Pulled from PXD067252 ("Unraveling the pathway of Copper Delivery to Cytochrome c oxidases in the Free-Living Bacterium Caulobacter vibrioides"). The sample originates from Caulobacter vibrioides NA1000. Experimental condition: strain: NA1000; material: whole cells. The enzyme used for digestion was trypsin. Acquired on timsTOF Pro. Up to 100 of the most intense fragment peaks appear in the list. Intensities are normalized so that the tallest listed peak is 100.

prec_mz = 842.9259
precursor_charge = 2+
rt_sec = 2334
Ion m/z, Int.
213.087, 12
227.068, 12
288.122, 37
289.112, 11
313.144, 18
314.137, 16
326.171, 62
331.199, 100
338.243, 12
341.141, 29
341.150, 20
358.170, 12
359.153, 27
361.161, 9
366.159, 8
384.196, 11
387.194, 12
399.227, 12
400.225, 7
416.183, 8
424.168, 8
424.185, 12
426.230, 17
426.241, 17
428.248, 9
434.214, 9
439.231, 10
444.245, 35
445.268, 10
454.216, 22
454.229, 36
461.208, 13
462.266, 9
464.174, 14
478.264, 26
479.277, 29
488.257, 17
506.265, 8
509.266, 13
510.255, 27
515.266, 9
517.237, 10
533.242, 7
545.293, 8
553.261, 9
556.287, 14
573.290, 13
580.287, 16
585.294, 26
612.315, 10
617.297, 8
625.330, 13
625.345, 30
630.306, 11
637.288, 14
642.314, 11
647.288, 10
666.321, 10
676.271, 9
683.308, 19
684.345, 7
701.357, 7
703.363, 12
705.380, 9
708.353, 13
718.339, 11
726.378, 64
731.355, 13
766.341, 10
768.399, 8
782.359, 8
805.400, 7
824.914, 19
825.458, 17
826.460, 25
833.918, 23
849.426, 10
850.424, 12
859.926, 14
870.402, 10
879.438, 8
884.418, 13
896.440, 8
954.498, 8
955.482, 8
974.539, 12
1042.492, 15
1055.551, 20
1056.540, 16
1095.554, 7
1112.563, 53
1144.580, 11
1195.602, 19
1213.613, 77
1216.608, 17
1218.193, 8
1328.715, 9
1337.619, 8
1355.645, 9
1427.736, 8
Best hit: AGETLTGTEVTFFPSK
Confidence: 99%
Alternative assignments: nothing close
Chemical formula: C76H117N17O26
Calculated mass: 1683.8356 Da
Matched intensity: 36%
Source protein: DNA gyrase subunit B (gyrB, B8GXQ0)
Peak identities:
331.199: y3
341.150: b4-H2O
359.153: b4
454.229: b5-H2O
478.264: y4
545.293: a6
573.290: b6
625.330: y5
630.306: b7
703.363: a8
705.380: y13-H2O++
726.378: y6
731.355: b8
825.458: y7
833.918: parent-H2O++
954.498: y8
1042.492: b11-H2O
1055.551: y9
1095.554: y10-NH3
1112.563: y10
1195.602: y11-H2O
1213.613: y11
1427.736: y13